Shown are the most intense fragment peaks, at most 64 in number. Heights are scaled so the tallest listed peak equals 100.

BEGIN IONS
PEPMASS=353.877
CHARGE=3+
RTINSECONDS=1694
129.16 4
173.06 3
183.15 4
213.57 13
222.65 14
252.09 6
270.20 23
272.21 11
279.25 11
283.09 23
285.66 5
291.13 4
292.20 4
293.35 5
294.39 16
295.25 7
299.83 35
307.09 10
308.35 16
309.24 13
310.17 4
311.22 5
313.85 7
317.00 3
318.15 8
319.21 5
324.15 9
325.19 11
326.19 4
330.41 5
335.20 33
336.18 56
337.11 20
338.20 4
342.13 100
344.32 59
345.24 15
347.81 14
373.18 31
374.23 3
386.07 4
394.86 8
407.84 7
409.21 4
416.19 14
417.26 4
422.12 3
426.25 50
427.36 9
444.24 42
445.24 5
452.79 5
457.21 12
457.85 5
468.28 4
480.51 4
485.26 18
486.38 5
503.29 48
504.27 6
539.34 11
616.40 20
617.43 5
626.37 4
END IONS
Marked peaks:
222.65 y(4)++
270.20 y(5)-H2O++
272.21 y(2)+
279.25 y(5)++
299.83 b(6)-H2O++
335.20 b(7)-H2O++
344.32 b(7)++
373.18 y(3)+
374.23 y(3)+ 13C
394.86 b(8)++
416.19 b(4)+
417.26 b(4)+ 13C
426.25 y(4)-H2O+
427.36 y(4)-H2O+ 13C
444.24 y(4)+
445.24 y(4)+ 13C
485.26 b(5)-H2O+
486.38 b(5)-H2O+ 13C
503.29 b(5)+
504.27 b(5)+ 13C
539.34 y(5)-H2O+
616.40 b(6)+
617.43 b(6)+ 13C
Peptide candidates: {"KSSLSIATPR": 0.99}
Mods: none
Share of listed intensity explained: 50%
Bond coverage: 5 of 9
Precursor neutral mass: 1058.609 Da
Order not fixed by the main ion series: K1-L4, P9-R10

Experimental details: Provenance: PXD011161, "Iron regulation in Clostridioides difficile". Material from Clostridioides difficile 050-P50-2011 was analysed. Sample details: material: cells (cytoplasmic proteome); genotype: wild type; treatment: low iron; dose: 0.2 µM iron; time: exponential growth phase; medium: Clostridium difficile minimal medium (CDMM). Digestion of the proteins employed trypsin. MS/MS on LTQ Orbitrap Elite, fragmentation by CID. Expect fragment mass errors of up to 0.5 m/z.